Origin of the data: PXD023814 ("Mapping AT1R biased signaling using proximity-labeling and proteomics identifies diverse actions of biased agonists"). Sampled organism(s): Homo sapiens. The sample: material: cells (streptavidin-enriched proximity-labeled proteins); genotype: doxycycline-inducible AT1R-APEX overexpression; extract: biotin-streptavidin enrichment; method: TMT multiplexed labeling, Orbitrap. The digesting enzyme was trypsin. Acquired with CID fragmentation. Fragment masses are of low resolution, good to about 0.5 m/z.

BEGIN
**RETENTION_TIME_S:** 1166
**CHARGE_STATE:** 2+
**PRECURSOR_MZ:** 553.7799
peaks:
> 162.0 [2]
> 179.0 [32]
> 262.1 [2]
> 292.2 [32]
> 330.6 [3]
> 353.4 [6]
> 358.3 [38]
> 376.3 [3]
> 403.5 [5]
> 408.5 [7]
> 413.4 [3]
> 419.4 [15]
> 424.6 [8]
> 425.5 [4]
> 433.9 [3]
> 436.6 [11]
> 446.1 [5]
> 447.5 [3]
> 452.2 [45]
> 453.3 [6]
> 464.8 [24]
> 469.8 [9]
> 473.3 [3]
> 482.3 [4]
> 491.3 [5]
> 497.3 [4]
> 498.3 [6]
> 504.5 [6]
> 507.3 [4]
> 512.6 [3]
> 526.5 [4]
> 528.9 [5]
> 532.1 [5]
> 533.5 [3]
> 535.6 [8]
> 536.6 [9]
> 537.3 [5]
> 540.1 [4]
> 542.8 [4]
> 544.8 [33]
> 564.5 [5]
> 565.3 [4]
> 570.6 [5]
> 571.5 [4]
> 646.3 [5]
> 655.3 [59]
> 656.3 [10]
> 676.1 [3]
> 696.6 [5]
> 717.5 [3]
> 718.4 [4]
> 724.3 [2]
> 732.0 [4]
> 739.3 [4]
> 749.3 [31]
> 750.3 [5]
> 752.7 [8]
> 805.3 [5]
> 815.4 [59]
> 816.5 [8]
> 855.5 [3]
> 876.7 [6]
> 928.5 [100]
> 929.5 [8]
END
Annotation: y1 +C[Carbamidomethyl] = 179.0, y2 +L = 292.2, y3 +C[Carbamidomethyl] = 452.2, y4 +I = 565.3, y6 +PS = 749.3, b1 +[TMT6plex]-Q = 358.3, b4 +PSI = 655.3, b5 +C[Carbamidomethyl] = 815.4, b6 +L = 928.5, precursor-H2O 2+ = 544.8, y3 isotope = 453.3, b4 isotope = 656.3, y6 isotope = 750.3, b5 isotope = 816.5, b6 isotope = 929.5
Best match: [TMT6plex]-QPSIC[Carbamidomethyl]LC[Carbamidomethyl]
Conf.: 0.95
Mods: a TMT 6/10/11-plex tag on the N-terminus, carbamidomethylation on C5 and carbamidomethylation on C7 | Calculated monoisotopic mass: 1105.5463 Da | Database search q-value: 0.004 | Species: Homo sapiens | Neutral mass: 1105.545 Da | Cleavage: one end was not made by the enzyme | Residues whose order the peaks leave open: P2-S3